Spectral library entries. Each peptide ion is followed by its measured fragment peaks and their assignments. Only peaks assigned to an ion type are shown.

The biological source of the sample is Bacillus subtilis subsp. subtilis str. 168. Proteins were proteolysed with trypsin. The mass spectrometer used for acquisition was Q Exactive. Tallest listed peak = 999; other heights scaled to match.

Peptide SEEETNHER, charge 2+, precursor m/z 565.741
m/z 102.055 | int 145 | assignment Imm-E
m/z 110.072 | int 84 | assignment Imm-H
m/z 112.087 | int 26 | assignment Imm-R-17
m/z 175.119 | int 359 | assignment y1
m/z 189.087 | int 999 | assignment a2
m/z 199.072 | int 58 | assignment b2-18
m/z 213.088 | int 57 | assignment ET-18 internal
m/z 217.082 | int 778 | assignment b2
m/z 231.098 | int 78 | assignment ET internal
m/z 241.082 | int 104 | assignment EE-18 internal
m/z 259.094 | int 145 | assignment EE internal
m/z 304.162 | int 137 | assignment y2
m/z 346.125 | int 167 | assignment b3
m/z 424.196 | int 23 | assignment y3-17
m/z 441.222 | int 214 | assignment y3
m/z 448.698 | int 51 | assignment y7-18^2
m/z 457.702 | int 42 | assignment y7^2
m/z 555.259 | int 136 | assignment y4
m/z 639.291 | int 61 | assignment y5-17
m/z 656.312 | int 404 | assignment y5
m/z 767.345 | int 55 | assignment y6-18
m/z 768.334 | int 38 | assignment y6-17
m/z 785.355 | int 371 | assignment y6
m/z 896.383 | int 97 | assignment y7-18
m/z 897.369 | int 64 | assignment y7-17
m/z 914.399 | int 651 | assignment y7
Confidence in the match: very strong

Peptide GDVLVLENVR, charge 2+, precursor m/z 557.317
m/z 102.055 | int 15 | assignment Imm-E
m/z 145.061 | int 36 | assignment a2
m/z 158.093 | int 67 | assignment y1-17
m/z 173.056 | int 80 | assignment b2
m/z 175.119 | int 262 | assignment y1
m/z 185.165 | int 279 | assignment VL-28 internal
m/z 186.124 | int 25 | assignment NV-28 internal
m/z 213.160 | int 190 | assignment VL internal
m/z 214.119 | int 16 | assignment NV internal
m/z 215.139 | int 249 | assignment LE-28 internal
m/z 225.123 | int 51 | assignment LE-18 internal
m/z 243.134 | int 134 | assignment LE internal
m/z 244.130 | int 143 | assignment a3
m/z 272.124 | int 857 | assignment b3
m/z 274.188 | int 61 | assignment y2
m/z 312.231 | int 22 | assignment VLV internal
m/z 357.213 | int 63 | assignment a4
m/z 371.200 | int 79 | assignment y3-17
m/z 385.208 | int 198 | assignment b4
m/z 388.230 | int 167 | assignment y3
m/z 517.274 | int 299 | assignment y4
m/z 613.326 | int 16 | assignment y5-17
m/z 630.358 | int 999 | assignment y5
m/z 729.426 | int 898 | assignment y6
m/z 842.510 | int 395 | assignment y7
m/z 941.576 | int 22 | assignment y8
Confidence in the match: very strong